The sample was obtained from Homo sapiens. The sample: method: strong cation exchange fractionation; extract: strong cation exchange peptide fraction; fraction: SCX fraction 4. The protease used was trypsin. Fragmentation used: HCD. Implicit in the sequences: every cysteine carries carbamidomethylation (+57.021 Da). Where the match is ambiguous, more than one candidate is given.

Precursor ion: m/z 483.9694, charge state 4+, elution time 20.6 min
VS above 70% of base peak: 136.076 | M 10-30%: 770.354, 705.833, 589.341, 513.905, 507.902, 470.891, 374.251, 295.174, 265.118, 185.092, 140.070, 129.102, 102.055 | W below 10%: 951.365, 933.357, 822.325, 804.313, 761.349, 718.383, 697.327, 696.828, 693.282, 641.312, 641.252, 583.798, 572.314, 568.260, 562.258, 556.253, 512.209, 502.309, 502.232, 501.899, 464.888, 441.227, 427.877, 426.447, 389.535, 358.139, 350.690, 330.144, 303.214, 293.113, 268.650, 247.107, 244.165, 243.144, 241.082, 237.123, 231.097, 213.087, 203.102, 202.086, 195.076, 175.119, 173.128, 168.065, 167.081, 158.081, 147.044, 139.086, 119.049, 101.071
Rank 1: ETYEEDREYESQAKR
Confidence in the match: 99%
Elemental formula: C80H121N23O33
Mass error: -0.6 ppm
Bonds covered: 12 of 14
Stretches of unproven order: E1-T2, R7-E8
Fragment annotation:
y1+	175.119
y2+	303.214
y3+	374.251
y4+	502.309
y5+	589.341
y5++	295.174
y6+	718.383
y7++	441.227
y9++	583.798
y9+++	389.535
y10++	641.312
y10+++	427.877
y11++	705.833
y11+++	470.891
y12++	770.354
y12+++	513.905
y13+++	568.260
y13++++	426.447
b2+	231.097
y4-NH3++	243.144
y5-NH3+	572.314
y6-H2O++	350.690
y11-H2O++	696.828
y11-NH3++	697.327
y12-H2O++	761.349
b2-H2O+	213.087
a1+	102.055
a2+	203.102
int. TY-CO	237.123
int. TY-H2O	247.107
int. TY	265.118
int. YE	293.113
Imm-Q	101.071
Imm-Y	136.076